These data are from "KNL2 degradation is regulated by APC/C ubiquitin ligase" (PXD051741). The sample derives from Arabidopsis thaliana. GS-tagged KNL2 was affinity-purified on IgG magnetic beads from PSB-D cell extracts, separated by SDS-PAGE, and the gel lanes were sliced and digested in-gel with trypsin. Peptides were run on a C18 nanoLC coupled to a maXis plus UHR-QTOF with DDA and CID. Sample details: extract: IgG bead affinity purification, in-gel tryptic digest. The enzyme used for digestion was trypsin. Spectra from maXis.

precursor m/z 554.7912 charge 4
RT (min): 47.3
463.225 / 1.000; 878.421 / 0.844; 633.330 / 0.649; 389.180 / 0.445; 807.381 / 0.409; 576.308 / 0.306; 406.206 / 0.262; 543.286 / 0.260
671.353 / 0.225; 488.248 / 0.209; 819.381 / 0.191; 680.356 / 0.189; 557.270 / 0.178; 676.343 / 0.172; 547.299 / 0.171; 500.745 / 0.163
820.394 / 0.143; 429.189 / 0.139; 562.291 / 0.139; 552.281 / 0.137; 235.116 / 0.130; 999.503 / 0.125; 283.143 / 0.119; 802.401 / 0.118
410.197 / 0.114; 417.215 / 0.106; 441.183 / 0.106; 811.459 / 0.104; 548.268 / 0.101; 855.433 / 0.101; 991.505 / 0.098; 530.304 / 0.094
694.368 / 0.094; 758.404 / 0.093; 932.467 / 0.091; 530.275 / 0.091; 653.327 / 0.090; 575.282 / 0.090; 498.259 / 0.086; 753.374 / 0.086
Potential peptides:
  GDKEISKDQILDQLGLGGSSR 0.90
PTMs: none | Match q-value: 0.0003
Peak labels:
463.225 / 1.000 y_5; 878.421 / 0.844 n/a; 633.330 / 0.649 y_7; 389.180 / 0.445 y_4-17; 807.381 / 0.409 n/a; 576.308 / 0.306 y_6; 406.206 / 0.262 y_4; 543.286 / 0.260 n/a
671.353 / 0.225 n/a; 488.248 / 0.209 n/a; 819.381 / 0.191 n/a; 680.356 / 0.189 n/a; 557.270 / 0.178 n/a; 676.343 / 0.172 n/a; 547.299 / 0.171 n/a; 500.745 / 0.163 n/a
820.394 / 0.143 n/a; 429.189 / 0.139 n/a; 562.291 / 0.139 n/a; 552.281 / 0.137 n/a; 235.116 / 0.130 n/a; 999.503 / 0.125 n/a; 283.143 / 0.119 b_3-18; 802.401 / 0.118 n/a
410.197 / 0.114 n/a; 417.215 / 0.106 n/a; 441.183 / 0.106 n/a; 811.459 / 0.104 n/a; 548.268 / 0.101 n/a; 855.433 / 0.101 n/a; 991.505 / 0.098 n/a; 530.304 / 0.094 n/a
694.368 / 0.094 n/a; 758.404 / 0.093 b_7; 932.467 / 0.091 n/a; 530.275 / 0.091 n/a; 653.327 / 0.090 n/a; 575.282 / 0.090 n/a; 498.259 / 0.086 n/a; 753.374 / 0.086 n/a